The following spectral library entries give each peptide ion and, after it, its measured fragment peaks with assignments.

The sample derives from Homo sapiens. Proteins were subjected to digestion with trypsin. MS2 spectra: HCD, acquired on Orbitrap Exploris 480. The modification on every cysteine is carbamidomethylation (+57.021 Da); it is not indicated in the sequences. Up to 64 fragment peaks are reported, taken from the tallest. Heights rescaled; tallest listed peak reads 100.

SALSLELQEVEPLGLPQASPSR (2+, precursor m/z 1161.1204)
  120.081 = 5%
  129.102 = 9%
  136.076 = 9%
  169.134 = 10%
  175.119 = 6% "y1"
  197.129 = 6%
  201.124 = 7% "internal LS"
  228.577 = 5%
  242.114 = 10%
  272.160 = 6% "b3"
  327.203 = 5%
  330.166 = 6% "internal SLE"
  331.198 = 12%
  341.182 = 12% "b4-H2O"
  359.206 = 15% "y3"
  446.236 = 12% "y4"
  454.267 = 7% "b5-H2O"
  470.224 = 6%
  486.233 = 5%
  530.224 = 8%
  558.219 = 8%
  565.299 = 5%
  583.308 = 16% "b6-H2O"
  601.320 = 15% "b6"
  619.361 = 10%
  657.393 = 16%
  687.263 = 8%
  696.391 = 7% "b7-H2O"
  714.404 = 8% "b7"
  728.430 = 10%
  741.425 = 6%
  742.384 = 62% "y7"
  786.330 = 6%
  804.338 = 5%
  825.441 = 5% "b8-NH3"
  842.464 = 5% "b8"
  855.469 = 7% "y8"
  861.975 = 47%
  898.538 = 8%
  912.491 = 20% "y9"
  957.473 = 5%
  960.036 = 8%
  971.504 = 12% "b9"
  1027.578 = 6%
  1032.446 = 6%
  1066.557 = 7%
  1091.571 = 6%
  1122.627 = 100% "y11"
  1195.089 = 7%
  1237.715 = 25%
  1251.669 = 57% "y12"
  1350.737 = 32% "y13"
  1392.760 = 7%
  1435.709 = 7%
  1479.781 = 32% "y14"
  1481.828 = 24%
  1589.818 = 5% "y15-H2O"
  1590.814 = 9% "y15-NH3"
  1607.840 = 27% "y15"
  1720.919 = 16% "y16"
  1722.940 = 46%
  1849.964 = 8% "y17"
  1878.007 = 9%
  1919.063 = 19%
Match probability: 99%

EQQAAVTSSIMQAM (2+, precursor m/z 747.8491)
  120.081 = 84%
  129.066 = 15%
  129.103 = 45%
  130.087 = 19%
  136.076 = 35%
  143.118 = 19%
  147.113 = 30%
  150.059 = 58% "y1"
  159.092 = 18%
  169.134 = 12%
  172.108 = 11%
  175.119 = 33%
  183.077 = 12%
  185.093 = 12%
  200.103 = 34%
  201.124 = 15%
  203.103 = 59%
  204.134 = 19%
  213.087 = 11%
  221.096 = 24% "y2"
  228.590 = 13%
  231.098 = 100%
  233.165 = 46%
  240.098 = 25% "b2-H2O"
  242.151 = 25% "internal AAV"
  258.109 = 21% "b2"
  260.107 = 44%
  261.160 = 36%
  276.135 = 14%
  277.119 = 13%
  331.144 = 39% "y3-H2O"
  344.182 = 35%
  349.154 = 12% "y3"
  364.166 = 26%
  368.156 = 34% "b3-H2O"
  433.704 = 15%
  439.194 = 37% "b4-H2O"
  480.257 = 15%
  499.250 = 13%
  510.230 = 27% "b5-H2O"
  527.229 = 28%
  528.239 = 25% "b5"
  593.340 = 15%
  609.298 = 20% "b6-H2O"
  627.310 = 35% "b6"
  671.825 = 25%
  689.375 = 12%
  710.350 = 16% "b7-H2O"
  783.876 = 11%
  819.393 = 20%
  833.430 = 26%
  866.402 = 20%
  875.933 = 12%
  884.409 = 17% "b9-H2O"
  902.422 = 12% "b9"
  958.440 = 18%
  991.519 = 12%
  997.498 = 12% "b10-H2O"
  1059.492 = 18%
  1064.538 = 13%
  1165.592 = 12%
  1196.548 = 25%
  1245.595 = 12%
  1295.616 = 12%
Match probability: 99%

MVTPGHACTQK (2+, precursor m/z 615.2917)
  129.103 = 70% "y1-H2O"
  130.087 = 21% "y1-NH3"
  136.076 = 20%
  147.113 = 34% "y1"
  158.100 = 18%
  173.720 = 6%
  175.119 = 14%
  199.109 = 7% "internal TP"
  201.124 = 14% "internal VT"
  203.122 = 92% "a2"
  226.155 = 19%
  227.114 = 11%
  228.583 = 29%
  231.117 = 63% "b2"
  244.166 = 18%
  257.162 = 7% "y2-H2O"
  265.119 = 9%
  292.139 = 6% "internal PGH"
  302.184 = 6%
  332.165 = 20% "b3"
  372.677 = 10% "y6^2"
  401.187 = 10% "y7^2"
  448.690 = 6%
  449.715 = 69% "y8^2"
  469.312 = 8%
  478.228 = 7%
  486.231 = 6%
  492.203 = 6%
  500.238 = 47% "y9^2"
  528.310 = 7%
  529.262 = 9%
  536.248 = 12% "y4"
  557.746 = 16%
  575.259 = 14%
  576.242 = 6%
  585.245 = 8%
  587.277 = 25%
  591.248 = 6%
  597.266 = 11%
  599.751 = 10%
  605.754 = 7%
  606.256 = 18%
  606.746 = 11%
  607.290 = 28% "y5"
  624.254 = 6% "internal PGHACT"
  670.274 = 8%
  744.345 = 19% "y6"
  752.315 = 16%
  798.469 = 8%
  801.362 = 24% "y7"
  836.342 = 13%
  880.408 = 7% "y8-H2O"
  894.460 = 7%
  896.378 = 37%
  898.422 = 100% "y8"
  902.434 = 9%
  927.515 = 17%
  936.404 = 7%
  965.400 = 9%
  983.406 = 14%
  999.472 = 31% "y9"
  1045.168 = 6%
  1054.481 = 11%
  1098.536 = 6% "y10"
Match probability: 99%